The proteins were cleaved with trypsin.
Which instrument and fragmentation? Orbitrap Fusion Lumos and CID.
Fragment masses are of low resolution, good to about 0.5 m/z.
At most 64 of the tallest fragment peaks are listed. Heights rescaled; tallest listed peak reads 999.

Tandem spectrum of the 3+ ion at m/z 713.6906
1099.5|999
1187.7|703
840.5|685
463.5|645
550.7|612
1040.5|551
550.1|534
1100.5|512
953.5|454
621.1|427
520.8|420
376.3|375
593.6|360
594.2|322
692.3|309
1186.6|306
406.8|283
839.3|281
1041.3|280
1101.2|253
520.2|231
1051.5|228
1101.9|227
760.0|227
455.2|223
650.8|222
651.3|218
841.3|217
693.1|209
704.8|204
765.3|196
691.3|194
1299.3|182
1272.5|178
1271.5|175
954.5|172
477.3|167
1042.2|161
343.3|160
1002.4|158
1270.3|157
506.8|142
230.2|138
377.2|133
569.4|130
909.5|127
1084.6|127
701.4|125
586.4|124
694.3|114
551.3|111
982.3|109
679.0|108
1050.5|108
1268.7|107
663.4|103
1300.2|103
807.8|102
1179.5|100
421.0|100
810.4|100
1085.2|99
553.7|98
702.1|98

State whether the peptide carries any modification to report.
Yes. Present: a TMT 6/10/11-plex tag on K3.

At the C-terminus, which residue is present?
That is arginine (R).

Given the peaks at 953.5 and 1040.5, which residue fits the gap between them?
Delta = 87.0; match: serine (S) (residue mass 87.0).

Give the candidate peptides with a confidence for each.
FDK[+229.1629]GYISPYFATDTER (prob. 0.99)

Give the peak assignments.
520.2 y(4) | 621.1 y(5) | 692.3 y(6) | 839.3 y(7) | 1002.4 y(8) | 1099.5 y(9) | 550.7 y(9) 2+ | 1186.6 y(10) | 593.6 y(10) 2+ | 840.5 b(5) | 421.0 b(5) 2+ | 953.5 b(6) | 477.3 b(6) 2+ | 1040.5 b(7) | 520.8 b(7) 2+ | 569.4 b(8) 2+ | 651.3 b(9) 2+ | 760.0 b(11) 2+ | 810.4 b(12) 2+ | 909.5 b(14)-H2O 2+ | 841.3 b(5) isotope | 954.5 b(6) isotope | 1041.3 b(7) isotope | 1100.5 y(9) isotope

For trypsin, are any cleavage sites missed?
Missed sites: 1, after K3.